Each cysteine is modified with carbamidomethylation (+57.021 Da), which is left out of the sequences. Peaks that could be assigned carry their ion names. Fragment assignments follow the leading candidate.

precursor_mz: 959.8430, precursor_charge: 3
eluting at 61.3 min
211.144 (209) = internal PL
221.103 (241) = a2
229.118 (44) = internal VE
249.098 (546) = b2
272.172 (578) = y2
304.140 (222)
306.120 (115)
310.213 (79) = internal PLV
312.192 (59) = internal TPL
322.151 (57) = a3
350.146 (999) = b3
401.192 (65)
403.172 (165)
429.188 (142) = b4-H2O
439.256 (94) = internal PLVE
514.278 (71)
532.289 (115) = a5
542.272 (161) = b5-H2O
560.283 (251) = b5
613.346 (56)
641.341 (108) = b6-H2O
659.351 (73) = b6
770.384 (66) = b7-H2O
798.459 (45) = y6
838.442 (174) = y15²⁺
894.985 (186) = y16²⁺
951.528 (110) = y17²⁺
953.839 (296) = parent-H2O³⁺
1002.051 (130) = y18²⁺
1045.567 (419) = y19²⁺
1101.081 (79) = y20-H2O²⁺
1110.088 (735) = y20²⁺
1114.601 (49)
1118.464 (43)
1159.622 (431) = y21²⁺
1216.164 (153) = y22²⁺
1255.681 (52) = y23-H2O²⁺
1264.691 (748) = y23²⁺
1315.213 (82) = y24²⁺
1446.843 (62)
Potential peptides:
  (pyro)-QHTPLVESTLLSTFAAATVEQLREPR: 90%
Chemical formula: C127H205N35O41 | Theoretical neutral mass: 2876.5032 Da | Precursor mass error: +1.4 ppm | Share of listed intensity explained: 90% | Bond coverage: 12 of 25 | From protein: Flagellar protein FliL (fliL, B6EJD2)

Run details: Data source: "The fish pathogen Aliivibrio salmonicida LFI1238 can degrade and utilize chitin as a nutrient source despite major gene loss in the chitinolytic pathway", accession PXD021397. Species of origin: Aliivibrio salmonicida LFI1238. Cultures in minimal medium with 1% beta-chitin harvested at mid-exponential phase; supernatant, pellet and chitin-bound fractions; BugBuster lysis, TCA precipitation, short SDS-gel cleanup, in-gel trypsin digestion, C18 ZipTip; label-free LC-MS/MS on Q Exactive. Experimental condition: strain: LFI1238; medium: minimal medium with 1% beta-chitin as sole carbon source; time: mid-exponential phase. Digested with trypsin. The instrument was Q Exactive, and the fragmentation method was HCD.